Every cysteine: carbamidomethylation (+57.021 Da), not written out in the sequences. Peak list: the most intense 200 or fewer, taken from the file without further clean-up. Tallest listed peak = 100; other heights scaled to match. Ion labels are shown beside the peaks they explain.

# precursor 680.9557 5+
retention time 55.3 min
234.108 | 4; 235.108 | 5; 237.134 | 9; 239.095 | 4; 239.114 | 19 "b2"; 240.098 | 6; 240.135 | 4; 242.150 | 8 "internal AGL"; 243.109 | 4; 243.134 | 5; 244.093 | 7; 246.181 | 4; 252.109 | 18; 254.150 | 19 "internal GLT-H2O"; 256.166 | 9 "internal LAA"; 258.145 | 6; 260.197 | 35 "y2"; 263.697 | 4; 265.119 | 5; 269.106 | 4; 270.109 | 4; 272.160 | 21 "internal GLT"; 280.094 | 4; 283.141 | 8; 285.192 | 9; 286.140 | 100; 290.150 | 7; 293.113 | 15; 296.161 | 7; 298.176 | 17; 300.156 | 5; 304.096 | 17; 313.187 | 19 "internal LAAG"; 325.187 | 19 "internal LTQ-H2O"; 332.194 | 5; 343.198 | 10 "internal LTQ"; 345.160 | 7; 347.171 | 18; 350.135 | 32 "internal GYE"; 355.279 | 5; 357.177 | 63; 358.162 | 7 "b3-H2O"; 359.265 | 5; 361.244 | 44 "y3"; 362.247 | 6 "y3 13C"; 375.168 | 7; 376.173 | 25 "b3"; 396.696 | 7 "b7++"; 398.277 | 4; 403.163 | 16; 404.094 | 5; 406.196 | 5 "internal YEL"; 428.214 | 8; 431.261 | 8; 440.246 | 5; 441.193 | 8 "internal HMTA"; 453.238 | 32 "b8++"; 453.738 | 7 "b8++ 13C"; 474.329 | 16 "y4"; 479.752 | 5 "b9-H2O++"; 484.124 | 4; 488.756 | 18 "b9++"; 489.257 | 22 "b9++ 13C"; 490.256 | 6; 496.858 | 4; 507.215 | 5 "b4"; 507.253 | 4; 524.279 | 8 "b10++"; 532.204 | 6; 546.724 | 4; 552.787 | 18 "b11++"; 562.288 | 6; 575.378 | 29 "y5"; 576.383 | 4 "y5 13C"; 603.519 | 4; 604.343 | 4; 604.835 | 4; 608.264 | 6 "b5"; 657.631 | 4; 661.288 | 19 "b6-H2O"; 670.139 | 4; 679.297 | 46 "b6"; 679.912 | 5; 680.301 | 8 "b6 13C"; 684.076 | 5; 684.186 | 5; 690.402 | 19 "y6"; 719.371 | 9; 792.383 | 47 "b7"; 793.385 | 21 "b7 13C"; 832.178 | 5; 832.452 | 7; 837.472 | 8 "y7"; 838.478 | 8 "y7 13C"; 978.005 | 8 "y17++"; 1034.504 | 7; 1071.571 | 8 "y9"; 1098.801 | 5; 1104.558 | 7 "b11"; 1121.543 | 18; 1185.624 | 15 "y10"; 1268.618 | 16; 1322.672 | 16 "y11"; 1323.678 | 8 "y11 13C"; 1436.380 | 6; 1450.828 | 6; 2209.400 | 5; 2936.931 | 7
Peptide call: THHMTAILAAGLTQAGYELVHNSFFDTITLK - very high
Mods: none | Elemental formula: C154H238N40O45S | Monoisotopic mass: 3399.7285 Da | Precursor mass error: +4.0 ppm | Backbone bonds with an ion: 20 of 30 | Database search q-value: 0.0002 | Source protein: Glycine dehydrogenase (decarboxylating) (gcvP, A0AAW4AYF6) | Location: 367-397 | Order not shown by the fragments: T1-H2, L12-Q14, A15-V20, S23-F24, L30-K31

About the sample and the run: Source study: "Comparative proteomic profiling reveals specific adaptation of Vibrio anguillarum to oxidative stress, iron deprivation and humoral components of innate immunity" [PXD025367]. Sample source (organism): Vibrio anguillarum. For digestion, trypsin was used. Instrument: Q Exactive; fragmentation: HCD.